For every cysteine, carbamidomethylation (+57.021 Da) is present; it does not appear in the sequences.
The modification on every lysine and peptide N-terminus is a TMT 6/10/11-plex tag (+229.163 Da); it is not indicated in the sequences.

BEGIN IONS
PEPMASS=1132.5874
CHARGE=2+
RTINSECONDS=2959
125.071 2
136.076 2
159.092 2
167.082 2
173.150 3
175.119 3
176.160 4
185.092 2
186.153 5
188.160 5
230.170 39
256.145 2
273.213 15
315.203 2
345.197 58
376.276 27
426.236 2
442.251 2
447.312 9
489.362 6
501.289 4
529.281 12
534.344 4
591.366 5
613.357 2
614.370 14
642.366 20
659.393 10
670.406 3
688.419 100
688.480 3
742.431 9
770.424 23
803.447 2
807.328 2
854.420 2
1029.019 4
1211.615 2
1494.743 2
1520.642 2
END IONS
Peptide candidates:
1) DPSLQPWSASYDPGSAK | 0.99
Mods: only the fixed ones
Theoretical neutral mass: 2263.1527 Da
Precursor error: +3.4 ppm
Intensity explained: 83%
Protein: Carbonic anhydrase 3 (Ca3, P16015)
Position in protein: 41-57
Measured neutral mass: 2263.160 Da
Peptide ends: one end was not made by the enzyme
Fragment annotation: 136.076 is Y immonium, 159.092 is W immonium, 167.082 is internal-PS-H2O, 185.092 is internal-PS, 230.170 is intact tag, 345.197 is b1, 376.276 is y1, 426.236 is internal-PSLQ, 442.251 is b2, 447.312 is y2, 501.289 is a3, 529.281 is b3, 534.344 is y3, 591.366 is y4, 614.370 is a4, 642.366 is b4, 670.406 is y5-H2O, 688.419 is y5, 742.431 is a5, 770.424 is b5, 803.447 is y6, 1211.615 is b9, 1494.743 is y12

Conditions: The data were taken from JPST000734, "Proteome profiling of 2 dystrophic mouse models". The sample was prepared from Mus musculus. Sample conditions: strain: C57BL/6 background; material: tibialis anterior muscle; health: mixed: healthy and Duchenne muscular dystrophy models; multiplexed genotypes: wild type, mdx, mdx52 (3 mice each); fraction: IEF fraction 13. Proteins were cut into peptides with trypsin. Fragmentation was carried out by HCD, with Q Exactive as the instrument.